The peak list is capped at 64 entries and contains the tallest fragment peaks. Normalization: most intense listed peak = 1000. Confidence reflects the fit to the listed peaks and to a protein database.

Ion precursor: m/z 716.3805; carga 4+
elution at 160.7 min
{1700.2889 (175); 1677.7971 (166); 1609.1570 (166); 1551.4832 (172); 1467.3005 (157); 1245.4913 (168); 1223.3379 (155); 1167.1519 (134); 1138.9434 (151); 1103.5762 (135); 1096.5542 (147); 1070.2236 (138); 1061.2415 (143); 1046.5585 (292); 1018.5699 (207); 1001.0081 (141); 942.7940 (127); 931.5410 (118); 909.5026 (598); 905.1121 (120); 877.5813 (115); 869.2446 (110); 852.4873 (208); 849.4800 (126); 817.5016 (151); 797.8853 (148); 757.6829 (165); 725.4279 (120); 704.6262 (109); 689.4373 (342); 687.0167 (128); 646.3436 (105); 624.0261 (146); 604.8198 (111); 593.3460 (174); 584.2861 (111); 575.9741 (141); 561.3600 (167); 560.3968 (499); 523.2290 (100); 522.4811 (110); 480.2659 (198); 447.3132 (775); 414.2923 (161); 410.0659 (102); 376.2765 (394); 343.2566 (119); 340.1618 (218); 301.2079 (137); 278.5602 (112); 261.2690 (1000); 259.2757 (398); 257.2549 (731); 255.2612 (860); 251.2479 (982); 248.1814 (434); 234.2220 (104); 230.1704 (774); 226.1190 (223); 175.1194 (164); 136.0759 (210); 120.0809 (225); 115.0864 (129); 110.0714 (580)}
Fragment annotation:
376.28 y1
447.31 y2
560.40 y3
689.44 y4
817.50 y5
931.54 y6
301.21 b1
414.29 b2
561.36 b3
852.49 b6
909.50 b7
1046.56 b8
1103.58 b9
1018.57 a8
340.16 internal PQN
110.07 immonium H
120.08 immonium F
136.08 immonium Y
230.17 intact tag
Best candidate: (+229.16)-AIFYAGGHGPMFDLPQNQEIAK(+229.16)
Certainty: very strong
PTMs: a TMT 6/10/11-plex tag on the N-terminus and a TMT 6/10/11-plex tag on K22
Precursor mass error: -0.4 ppm
Intensity explained: 39%
Bonds covered: 13 of 21
Observed mass: 2861.493 Da
Order not shown by the fragments: Y4-G6, P10-Q16

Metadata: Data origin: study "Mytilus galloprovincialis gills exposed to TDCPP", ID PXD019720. The sample was prepared from Mytilus galloprovincialis. Sample details: run type: fraction series; material: gills; mixed conditions: control, solvent control (acetone) and TDCPP 10 µg/L at 7 and 28 days; extract: high pH reversed-phase peptide fraction; fraction: fraction 8. Protease used: trypsin. The experiment used LTQ Orbitrap Elite as its mass spectrometer.